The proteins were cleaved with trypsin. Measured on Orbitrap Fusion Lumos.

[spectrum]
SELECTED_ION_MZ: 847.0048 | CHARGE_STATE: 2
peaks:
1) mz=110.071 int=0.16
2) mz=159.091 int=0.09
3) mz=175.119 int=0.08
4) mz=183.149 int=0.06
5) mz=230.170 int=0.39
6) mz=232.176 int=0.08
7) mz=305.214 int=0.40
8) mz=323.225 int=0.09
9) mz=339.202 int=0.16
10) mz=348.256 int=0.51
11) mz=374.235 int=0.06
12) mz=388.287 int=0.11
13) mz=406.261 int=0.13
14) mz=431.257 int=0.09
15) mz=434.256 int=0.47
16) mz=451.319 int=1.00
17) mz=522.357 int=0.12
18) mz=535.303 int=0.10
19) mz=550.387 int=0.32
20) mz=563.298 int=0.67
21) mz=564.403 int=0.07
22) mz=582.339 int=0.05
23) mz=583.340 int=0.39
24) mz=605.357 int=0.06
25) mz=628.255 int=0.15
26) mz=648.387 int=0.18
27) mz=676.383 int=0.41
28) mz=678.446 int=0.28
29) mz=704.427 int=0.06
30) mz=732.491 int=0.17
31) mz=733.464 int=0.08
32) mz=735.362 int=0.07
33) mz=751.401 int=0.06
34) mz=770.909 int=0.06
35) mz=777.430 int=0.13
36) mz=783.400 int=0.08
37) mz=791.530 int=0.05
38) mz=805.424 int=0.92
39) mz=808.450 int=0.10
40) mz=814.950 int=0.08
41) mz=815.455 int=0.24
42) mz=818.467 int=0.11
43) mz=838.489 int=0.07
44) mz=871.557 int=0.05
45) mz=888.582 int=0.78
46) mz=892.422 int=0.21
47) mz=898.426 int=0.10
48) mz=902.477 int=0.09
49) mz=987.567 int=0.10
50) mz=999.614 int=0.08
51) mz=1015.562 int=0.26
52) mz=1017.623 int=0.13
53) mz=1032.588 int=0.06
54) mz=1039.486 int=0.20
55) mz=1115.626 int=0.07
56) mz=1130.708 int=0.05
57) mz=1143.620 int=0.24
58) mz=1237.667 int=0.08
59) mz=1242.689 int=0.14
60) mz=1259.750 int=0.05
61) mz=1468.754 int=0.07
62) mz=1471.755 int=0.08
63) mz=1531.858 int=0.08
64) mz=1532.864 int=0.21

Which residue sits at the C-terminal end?
Lysine, symbol K.

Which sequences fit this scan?
[TMTpro]-EEIEPLQVK[TMTpro]
Confidence: 0.99

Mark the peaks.
451.319 y1
550.387 y2
678.446 y3
791.530 y4
888.582 y5
1017.623 y6
1130.708 y7
1259.750 y8
434.256 b1
563.298 b2
676.383 b3
805.424 b4
902.477 b5
1015.562 b6
1143.620 b7
1242.689 b8
871.557 y5-NH3
999.614 y6-H2O
406.261 a1
535.303 a2
648.387 a3
777.430 a4
987.567 a6
1115.626 a7
838.489 precursor-NH3++
339.202 int. PLQ
305.214 tag ion

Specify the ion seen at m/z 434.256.
The peak at m/z 434.256 is the ion b1, which here means the first residue (E), charge 1+.

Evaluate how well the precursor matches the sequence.
A theoretical m/z of 847.0050 puts the error at -0.3 ppm.

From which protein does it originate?
Dystonin (Dst, Q91ZU6), residues 5261 to 5269.

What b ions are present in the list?
b1, b2, b3, b4, b5, b6, b7 and b8.